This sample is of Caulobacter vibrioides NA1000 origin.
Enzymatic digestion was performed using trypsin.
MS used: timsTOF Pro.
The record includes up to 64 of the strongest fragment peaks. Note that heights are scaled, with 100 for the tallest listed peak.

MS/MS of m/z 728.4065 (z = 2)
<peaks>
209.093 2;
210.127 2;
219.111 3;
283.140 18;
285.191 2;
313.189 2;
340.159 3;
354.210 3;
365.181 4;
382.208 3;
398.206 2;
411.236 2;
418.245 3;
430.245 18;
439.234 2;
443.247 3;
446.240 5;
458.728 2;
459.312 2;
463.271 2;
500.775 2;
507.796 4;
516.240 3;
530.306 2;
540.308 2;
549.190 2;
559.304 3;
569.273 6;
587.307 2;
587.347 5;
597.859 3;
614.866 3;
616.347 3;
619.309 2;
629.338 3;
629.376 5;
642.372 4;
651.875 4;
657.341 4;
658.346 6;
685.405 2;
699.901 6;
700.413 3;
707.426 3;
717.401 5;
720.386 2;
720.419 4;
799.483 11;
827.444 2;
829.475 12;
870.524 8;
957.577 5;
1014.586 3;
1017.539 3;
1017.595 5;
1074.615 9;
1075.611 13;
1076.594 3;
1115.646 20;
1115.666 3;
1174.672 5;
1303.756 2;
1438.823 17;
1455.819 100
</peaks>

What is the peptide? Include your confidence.
GPQVGFAGIAKPWK
Match confidence: 99%

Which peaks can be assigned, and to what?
[(1455.819, "parent"), (430.245, "y3"), (283.140, "b3"), (799.483, "y7"), (1074.615, "y10"), (870.524, "y8"), (569.273, "b6-NH3"), (699.901, "y13²⁺"), (587.347, "y11²⁺"), (1017.595, "y9"), (629.376, "y5"), (657.341, "b7"), (365.181, "b4-NH3"), (382.208, "b4"), (827.444, "b9"), (500.775, "y9-NH3²⁺"), (439.234, "b5"), (411.236, "a5"), (313.189, "int. AGIA")]

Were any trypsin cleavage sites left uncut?
No.

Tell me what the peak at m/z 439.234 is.
m/z 439.234 is b5: the first 5 residues (GPQVG), charge 1+.

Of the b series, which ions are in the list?
b3, b4, b5, b7 and b9.